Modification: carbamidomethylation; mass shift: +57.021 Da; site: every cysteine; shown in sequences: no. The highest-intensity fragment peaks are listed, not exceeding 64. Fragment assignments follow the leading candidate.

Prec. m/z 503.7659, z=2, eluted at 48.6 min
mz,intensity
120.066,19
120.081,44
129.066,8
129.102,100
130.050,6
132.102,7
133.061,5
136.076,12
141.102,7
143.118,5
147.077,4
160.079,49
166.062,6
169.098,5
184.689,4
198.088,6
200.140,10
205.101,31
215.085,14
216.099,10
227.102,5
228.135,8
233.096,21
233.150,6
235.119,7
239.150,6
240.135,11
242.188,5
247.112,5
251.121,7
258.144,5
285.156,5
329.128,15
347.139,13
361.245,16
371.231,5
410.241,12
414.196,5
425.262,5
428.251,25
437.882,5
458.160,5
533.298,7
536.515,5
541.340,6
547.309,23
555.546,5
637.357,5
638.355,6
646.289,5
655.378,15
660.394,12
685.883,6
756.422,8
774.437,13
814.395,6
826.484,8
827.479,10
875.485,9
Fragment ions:
120.066  y_1
205.101  a_2
215.085  b_2-H2O
233.096  b_2
233.150  y_2
285.156  int. NLG
329.128  b_3-H2O
347.139  b_3
361.245  y_3
371.231  int. EKL
414.196  int. NLGE
428.251  int. LGEK
547.309  y_5
646.289  b_6
660.394  y_6
756.422  y_7-H2O
774.437  y_7
875.485  y_8
Candidate: MTNLGEKLT - 0.99
Modified residues: none
Mass error: +0.8 ppm
Protein: Calmodulin isoform X1 (LOC113505800, A0A7E5WVW2)
Location: 114-122
Residues the ladder does not order: G5-E6

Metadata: In terms of species, the sample is from Trichoplusia ni. Recorded for this sample: strain: High Five cells; material: purified recombinant human UBR4/KCMF1/CALM1 complex with copurified insect proteins; extract: HisTrap affinity and size-exclusion purification. enzyme=Asp-N. Precursors were fragmented using HCD; instrument: Orbitrap Exploris 480.